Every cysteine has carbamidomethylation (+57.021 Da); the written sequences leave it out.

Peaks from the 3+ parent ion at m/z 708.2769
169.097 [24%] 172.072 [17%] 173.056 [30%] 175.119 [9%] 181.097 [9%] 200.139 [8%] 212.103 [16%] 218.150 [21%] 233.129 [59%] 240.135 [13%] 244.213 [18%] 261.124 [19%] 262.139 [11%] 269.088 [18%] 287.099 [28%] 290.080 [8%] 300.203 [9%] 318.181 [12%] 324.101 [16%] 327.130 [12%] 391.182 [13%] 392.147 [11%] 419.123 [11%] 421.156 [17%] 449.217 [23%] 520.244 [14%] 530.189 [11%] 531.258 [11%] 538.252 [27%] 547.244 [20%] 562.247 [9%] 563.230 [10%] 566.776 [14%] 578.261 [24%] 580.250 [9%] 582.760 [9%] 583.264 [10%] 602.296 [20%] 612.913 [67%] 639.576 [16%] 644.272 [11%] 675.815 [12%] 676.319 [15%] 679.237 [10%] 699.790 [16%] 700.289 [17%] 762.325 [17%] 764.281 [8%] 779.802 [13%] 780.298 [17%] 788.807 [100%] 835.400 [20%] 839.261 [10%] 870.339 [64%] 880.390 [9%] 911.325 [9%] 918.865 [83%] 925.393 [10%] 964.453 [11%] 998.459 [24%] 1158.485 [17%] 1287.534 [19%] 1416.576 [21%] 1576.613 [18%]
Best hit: DGNPYCEECYKEECAAK 0.99
Molecular formula: C86H127N23O34S3 | Backbone bonds with an ion: 12 of 16 | From protein: LIM zinc finger domain containing protein (EHI_022960, C4LUK9) | Organism: Entamoeba histolytica | Precursor neutral mass: 2121.809 Da | Order not shown by the fragments: D1-G2, K11-E12, C14-A15, A16-K17
Assigned peaks:
172.07	int. GN
173.06	b2
200.14	y2-H2O
212.10	int. NP
218.15	y2
233.13	int. PY-CO
261.12	int. PY
269.09	b3-H2O
287.10	b3
290.08	int. CE
324.10	int. YC
419.12	int. CEE
421.16	int. PYC
449.22	y4
530.19	b5-NH3
578.26	y5
612.91	y14³⁺
644.27	y10²⁺
679.24	int. PYCEE
699.79	y11-H2O²⁺
700.29	y11-H2O²⁺+i
764.28	b12-H2O²⁺
779.80	y12-H2O²⁺
780.30	y12-NH3²⁺
788.81	y12²⁺
835.40	y7
870.34	y13²⁺
918.87	y14²⁺
998.46	y8
1158.49	y9
1287.53	y10
1416.58	y11
1576.61	y12

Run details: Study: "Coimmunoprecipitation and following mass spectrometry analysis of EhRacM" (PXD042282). Taxonomy: Entamoeba histolytica HM-1:IMSS. DSP crosslinking, anti-HA agarose immunoprecipitation, HA-peptide elution; SP3 cleanup, reduction/alkylation, on-bead trypsin digestion; nanoLC C18 reverse-phase, Orbitrap Fusion Lumos DDA with HCD; Mascot/Scaffold search. Sample conditions: strain: HM-1:IMSS; material: trophozoites; genotype: HA-EhRacM overexpression; treatment: DSP crosslinking; medium: BIS medium; extract: anti-HA co-immunoprecipitation eluate. Proteins were subjected to digestion with trypsin. Run on Orbitrap Fusion Lumos.